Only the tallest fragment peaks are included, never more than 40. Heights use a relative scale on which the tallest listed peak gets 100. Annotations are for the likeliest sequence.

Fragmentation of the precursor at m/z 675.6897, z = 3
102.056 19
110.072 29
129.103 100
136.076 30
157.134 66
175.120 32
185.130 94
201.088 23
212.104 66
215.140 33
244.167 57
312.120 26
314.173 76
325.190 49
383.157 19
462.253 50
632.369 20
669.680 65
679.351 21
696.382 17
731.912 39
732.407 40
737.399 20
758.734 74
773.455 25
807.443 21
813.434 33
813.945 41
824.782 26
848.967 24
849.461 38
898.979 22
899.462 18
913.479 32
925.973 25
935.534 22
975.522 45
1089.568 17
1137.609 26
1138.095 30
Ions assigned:
* 102.056 = imm. E
* 136.076 = imm. Y
* 175.120 = y1
* 312.120 = b3-NH3
* 383.157 = b4-NH3
* 669.680 = precursor-H2O+++
* 679.351 = y6
* 696.382 = y12++
* 731.912 = y13++
* 732.407 = y13++ isotope
* 807.443 = y7
* 813.434 = y14++
* 848.967 = y15++
* 849.461 = y15++ isotope
* 913.479 = y16++
* 925.973 = b17++
* 935.534 = y8
Peptide: QAEAYAEDIVKKAQAYAR 99%
Bonds covered: 9 of 17
Taxon: Acididesulfobacillus acetoxydans
Measured neutral mass: 2024.047 Da
Order taken from the database: Q1-A2, E7-V10, A13-A17

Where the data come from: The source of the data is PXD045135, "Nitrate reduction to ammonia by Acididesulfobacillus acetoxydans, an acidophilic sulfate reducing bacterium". The sample was taken from Acididesulfobacillus acetoxydans. The sample: strain: DSM 29876; material: cells; medium: anoxic basal medium with glycerol and yeast extract; time: mid-exponential phase; treatment: sulfate as electron acceptor (20 mM sulfate). For digestion, trypsin was used. Spectra were recorded on Orbitrap Exploris 480 using HCD fragmentation.